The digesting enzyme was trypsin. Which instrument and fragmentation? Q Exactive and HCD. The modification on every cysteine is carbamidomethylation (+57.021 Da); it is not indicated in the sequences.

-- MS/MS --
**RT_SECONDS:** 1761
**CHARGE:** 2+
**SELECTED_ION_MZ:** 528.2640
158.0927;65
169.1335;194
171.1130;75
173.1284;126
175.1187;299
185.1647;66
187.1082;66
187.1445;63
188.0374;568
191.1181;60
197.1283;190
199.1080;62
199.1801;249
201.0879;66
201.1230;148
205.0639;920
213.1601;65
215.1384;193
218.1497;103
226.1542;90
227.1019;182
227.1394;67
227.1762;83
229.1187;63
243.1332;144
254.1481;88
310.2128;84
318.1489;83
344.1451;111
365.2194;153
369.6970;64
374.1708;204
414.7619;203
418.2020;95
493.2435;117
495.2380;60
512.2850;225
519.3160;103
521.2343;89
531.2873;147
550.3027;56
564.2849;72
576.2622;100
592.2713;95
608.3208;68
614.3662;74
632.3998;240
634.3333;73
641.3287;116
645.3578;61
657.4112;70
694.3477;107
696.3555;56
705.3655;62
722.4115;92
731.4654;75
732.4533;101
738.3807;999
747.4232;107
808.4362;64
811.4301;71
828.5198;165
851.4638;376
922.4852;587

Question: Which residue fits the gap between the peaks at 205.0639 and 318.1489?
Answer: Subtraction gives 113.0850, which matches the residue mass of leucine or isoleucine (L/I) (113.0841).

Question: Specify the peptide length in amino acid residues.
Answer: Residue count: 9.

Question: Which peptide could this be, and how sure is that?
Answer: GM(ox)LPEFFAK - 99%

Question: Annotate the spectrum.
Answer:
y2: 218.1497
y3: 365.2194
y4: 512.2850
y5: 641.3287
y6: 738.3807
y6++: 369.6970
y7: 851.4638
b2: 205.0639
b3: 318.1489
y2-NH3: 201.1230
b3-CH4SO: 254.1481
int PEF: 374.1708

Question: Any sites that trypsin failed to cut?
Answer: It has none.

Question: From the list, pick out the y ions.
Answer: y2, y3, y4, y5, y6 and y7.

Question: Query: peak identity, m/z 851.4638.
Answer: Peak at m/z 851.4638, assigned y7: the last 7 residues (LPEFFAK), charge 1+.

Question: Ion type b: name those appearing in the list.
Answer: b2 and b3.